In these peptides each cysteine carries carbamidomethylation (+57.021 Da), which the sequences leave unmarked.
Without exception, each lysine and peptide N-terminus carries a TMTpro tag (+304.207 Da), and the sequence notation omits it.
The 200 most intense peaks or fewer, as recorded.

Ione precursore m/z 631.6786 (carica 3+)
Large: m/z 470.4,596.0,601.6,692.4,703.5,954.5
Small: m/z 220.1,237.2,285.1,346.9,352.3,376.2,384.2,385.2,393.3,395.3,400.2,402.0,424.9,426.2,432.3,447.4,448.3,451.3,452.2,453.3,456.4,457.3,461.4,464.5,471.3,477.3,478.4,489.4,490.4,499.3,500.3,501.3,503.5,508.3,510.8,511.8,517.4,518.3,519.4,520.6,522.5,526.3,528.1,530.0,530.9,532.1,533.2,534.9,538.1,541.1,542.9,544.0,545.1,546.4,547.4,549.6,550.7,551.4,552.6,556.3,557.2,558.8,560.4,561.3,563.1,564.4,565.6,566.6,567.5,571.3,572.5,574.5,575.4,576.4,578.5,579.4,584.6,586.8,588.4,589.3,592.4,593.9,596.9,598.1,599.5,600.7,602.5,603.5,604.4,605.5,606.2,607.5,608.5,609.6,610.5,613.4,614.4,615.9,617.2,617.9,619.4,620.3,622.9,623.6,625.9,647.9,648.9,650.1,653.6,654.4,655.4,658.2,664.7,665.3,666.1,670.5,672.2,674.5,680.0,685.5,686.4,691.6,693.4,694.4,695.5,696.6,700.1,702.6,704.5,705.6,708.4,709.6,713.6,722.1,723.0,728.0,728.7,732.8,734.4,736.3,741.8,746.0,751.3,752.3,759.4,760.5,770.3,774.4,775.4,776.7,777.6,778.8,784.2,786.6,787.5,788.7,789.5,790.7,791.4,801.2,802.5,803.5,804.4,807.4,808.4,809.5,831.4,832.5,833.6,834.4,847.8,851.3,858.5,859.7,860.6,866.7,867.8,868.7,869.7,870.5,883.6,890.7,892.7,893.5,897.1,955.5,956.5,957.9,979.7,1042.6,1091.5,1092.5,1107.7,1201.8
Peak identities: 596.0 is y10^2 | 703.5 is b4 | 601.6 is b8^2 | 692.4 is y6 | 954.5 is y8 | 470.4 is b6^2 | 802.5 is b5 | 546.4 is y9^2 | 704.5 is b4 iso1 | 807.4 is y7 | 955.5 is y8 iso1 | 544.0 is b7^2 | 693.4 is y6 iso1 | 803.5 is b5 iso1 | 808.4 is y7 iso1 | 588.4 is b3 | 489.4 is b2 | 685.5 is b4-H2O | 589.3 is b3 iso1 | 686.4 is b4-H2O iso1 | 490.4 is b2 iso1
Putative peptide: AIVDVHFDPTTAFR, 0.99
Modified residues: only the fixed ones | Calculated monoisotopic mass: 1892.0117 Da | Bond coverage: 7 of 13 | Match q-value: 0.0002 | Source protein: Agrin (AGRN, O00468) | Position in protein: 1202-1215 | Taxon: Homo sapiens | Precursor neutral mass: 1892.014 Da

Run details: Species: Homo sapiens. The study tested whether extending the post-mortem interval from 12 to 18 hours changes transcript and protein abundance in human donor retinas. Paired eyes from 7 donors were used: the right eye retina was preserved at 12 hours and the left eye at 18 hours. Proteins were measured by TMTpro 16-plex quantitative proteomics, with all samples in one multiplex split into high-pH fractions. Sample details: material: retina (macular punch inferior to fovea); mixed in multiplex: post-mortem interval 12 h and 18 h, 7 donors; fraction: high pH fraction 29% acetonitrile. Protease used: trypsin. Run on Orbitrap Eclipse, fragmented with CID. Low-resolution MS/MS; allow 0.5 m/z on fragment masses.